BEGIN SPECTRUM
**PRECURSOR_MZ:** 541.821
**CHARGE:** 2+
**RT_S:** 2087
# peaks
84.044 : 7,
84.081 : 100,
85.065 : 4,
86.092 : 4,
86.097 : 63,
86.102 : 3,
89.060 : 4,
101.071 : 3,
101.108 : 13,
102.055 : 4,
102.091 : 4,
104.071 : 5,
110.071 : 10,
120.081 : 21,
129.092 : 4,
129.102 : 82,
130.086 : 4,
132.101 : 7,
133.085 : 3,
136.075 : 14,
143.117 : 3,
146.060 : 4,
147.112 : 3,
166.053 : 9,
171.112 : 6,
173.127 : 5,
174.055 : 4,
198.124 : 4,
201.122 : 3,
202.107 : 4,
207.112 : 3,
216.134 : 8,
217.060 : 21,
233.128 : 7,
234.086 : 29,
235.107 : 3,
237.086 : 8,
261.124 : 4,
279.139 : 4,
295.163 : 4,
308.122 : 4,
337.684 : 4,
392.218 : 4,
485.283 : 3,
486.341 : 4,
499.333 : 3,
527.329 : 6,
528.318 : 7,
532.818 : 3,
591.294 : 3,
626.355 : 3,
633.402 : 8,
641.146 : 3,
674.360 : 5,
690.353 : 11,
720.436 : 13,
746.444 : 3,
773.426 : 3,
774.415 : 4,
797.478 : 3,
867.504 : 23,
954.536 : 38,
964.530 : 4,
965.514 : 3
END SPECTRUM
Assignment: KSFSFVRVI, probability 99%
Intensity explained: 46%
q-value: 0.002
Species: Homo sapiens
Residues whose order the peaks leave open: V6-V8
Interpreted peaks:
- 84.081: immonium K-NH3
- 86.097: immonium L/I
- 101.108: a1
- 120.081: immonium F
- 132.101: y1
- 198.124: b2-H2O
- 216.134: b2
- 486.341: y4
- 532.818: parent-H2O++
- 633.402: y5
- 720.436: y6
- 867.504: y7
- 954.536: y8

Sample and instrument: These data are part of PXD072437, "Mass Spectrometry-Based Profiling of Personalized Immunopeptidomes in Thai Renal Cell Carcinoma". The sample originates from Homo sapiens. Sample conditions: material: kidney tumour tissue; clinical group: renal cell carcinoma; extract: HLA class I immunopeptides (W6/32 immunoprecipitation); fraction: 6. A protease was not used on the sample before the peptides were measured. Spectrometer: Q Exactive HF.